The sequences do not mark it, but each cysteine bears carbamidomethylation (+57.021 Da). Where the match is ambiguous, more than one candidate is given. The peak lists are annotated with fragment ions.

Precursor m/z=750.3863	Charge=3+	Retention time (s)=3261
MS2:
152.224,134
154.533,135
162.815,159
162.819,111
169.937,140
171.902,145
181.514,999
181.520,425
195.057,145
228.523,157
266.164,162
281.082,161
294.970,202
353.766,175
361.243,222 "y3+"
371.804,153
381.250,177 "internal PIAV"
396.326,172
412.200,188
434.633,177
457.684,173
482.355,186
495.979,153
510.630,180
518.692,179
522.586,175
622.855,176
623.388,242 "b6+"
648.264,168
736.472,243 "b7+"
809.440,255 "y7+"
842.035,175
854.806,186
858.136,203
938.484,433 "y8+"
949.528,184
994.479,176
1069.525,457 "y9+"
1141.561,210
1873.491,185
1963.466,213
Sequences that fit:
#1 NKPIAVIGGGDSAMEEATFLTK (very likely)
Formula: C98H161N25O33S
Mass error: -1.7 ppm
Intensity explained: 23%
Bond coverage: 6 of 21
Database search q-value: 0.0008
Protein match: Thioredoxin reductase (CHLRE_07g355600v5, A0A2K3DLM9)
Species: Chlamydomonas reinhardtii

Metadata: Taxon: Chlamydomonas reinhardtii. Protease for the digest: trypsin. The instrument used was Orbitrap Eclipse.